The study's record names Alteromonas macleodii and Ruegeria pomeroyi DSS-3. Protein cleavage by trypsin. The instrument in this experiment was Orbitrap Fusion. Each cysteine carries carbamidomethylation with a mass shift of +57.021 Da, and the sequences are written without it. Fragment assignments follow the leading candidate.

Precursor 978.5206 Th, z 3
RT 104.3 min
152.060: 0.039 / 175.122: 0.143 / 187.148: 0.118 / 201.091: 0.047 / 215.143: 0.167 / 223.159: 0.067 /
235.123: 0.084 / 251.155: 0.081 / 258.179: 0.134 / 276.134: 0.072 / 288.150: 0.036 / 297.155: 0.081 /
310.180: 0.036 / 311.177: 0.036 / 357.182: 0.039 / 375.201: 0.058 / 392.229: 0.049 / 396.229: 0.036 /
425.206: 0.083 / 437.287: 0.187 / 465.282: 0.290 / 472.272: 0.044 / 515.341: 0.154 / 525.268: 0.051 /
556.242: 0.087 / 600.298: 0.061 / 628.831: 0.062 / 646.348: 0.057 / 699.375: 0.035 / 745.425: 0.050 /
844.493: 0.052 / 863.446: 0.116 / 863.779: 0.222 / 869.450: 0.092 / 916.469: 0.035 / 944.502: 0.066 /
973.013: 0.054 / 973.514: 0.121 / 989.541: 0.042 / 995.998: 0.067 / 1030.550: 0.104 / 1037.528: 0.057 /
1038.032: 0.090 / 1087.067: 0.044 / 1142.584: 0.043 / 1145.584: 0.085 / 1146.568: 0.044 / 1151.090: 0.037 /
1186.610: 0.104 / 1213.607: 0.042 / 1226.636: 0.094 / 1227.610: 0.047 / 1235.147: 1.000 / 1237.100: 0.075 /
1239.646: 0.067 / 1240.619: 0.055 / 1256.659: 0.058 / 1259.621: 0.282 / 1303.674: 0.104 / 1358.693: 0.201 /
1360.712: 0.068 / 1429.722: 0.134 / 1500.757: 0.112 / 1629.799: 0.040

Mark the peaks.
y1 175.122
a2 187.148
b2 215.143
y4^2 258.179
int(PAQ) 297.155
a4 437.287
b4 465.282
y8^2 472.272
y4 515.341
int(PAQVE) 525.268
y11^2 628.831
y24^3 869.450
y17^2 916.469
y18^2 973.013
y18^2 M+1 973.514
b9 989.541
b19^2 995.998
y19^2 1037.528
y19^2 M+1 1038.032
y20^2 1087.067
y10-NH3 1142.584
y21^2 1151.090
y22^2 1186.610
y23-NH3^2 1226.636
y23^2 1235.147
y11-NH3 1239.646
y11 1256.659
y24^2 1303.674
y15-NH3 1629.799

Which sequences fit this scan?
TLIHPAQVEIANTAFAPSEAEIDLARR 99%